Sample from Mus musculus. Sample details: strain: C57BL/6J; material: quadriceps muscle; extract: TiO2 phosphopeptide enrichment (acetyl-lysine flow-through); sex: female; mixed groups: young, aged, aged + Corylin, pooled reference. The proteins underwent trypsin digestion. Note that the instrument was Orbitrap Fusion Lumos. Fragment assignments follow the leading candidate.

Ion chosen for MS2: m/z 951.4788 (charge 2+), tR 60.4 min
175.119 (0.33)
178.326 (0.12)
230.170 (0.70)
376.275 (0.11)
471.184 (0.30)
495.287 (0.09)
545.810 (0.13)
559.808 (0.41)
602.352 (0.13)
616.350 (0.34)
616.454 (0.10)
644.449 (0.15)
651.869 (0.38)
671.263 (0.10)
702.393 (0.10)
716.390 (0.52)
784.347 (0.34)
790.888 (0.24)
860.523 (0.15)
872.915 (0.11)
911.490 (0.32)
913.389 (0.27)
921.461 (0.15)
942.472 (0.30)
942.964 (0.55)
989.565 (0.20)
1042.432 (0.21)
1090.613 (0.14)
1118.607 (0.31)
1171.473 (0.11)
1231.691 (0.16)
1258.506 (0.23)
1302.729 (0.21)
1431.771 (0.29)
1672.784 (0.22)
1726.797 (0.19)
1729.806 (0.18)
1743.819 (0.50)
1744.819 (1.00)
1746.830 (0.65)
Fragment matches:
y1 175.12
cleaved tag 230.17
y3 471.18
b6^2 559.81
b7^2 616.35
a2 616.45
b2 644.45
b8^2 651.87
y5 671.26
b9^2 716.39
y6 784.35
b10^2 790.89
b4 860.52
y7 913.39
precursor-H2O^2 942.47
precursor-NH3^2 942.96
b5 989.57
y8 1042.43
a6 1090.61
b6 1118.61
y9 1171.47
b7 1231.69
y10 1258.51
b8 1302.73
b9 1431.77
Ranked matches:
#1 (tmt)-GK(tmt)SEEELAEC(mmts)FR (99%)
Mods: a TMT 6/10/11-plex tag on the N-terminus, a TMT 6/10/11-plex tag on K2 and methylthio (MMTS) blocking on C10
Bonds covered: 10 of 11
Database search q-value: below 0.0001
From protein: Troponin C, skeletal muscle (Tnnc2, P20801)
Residues: 90-101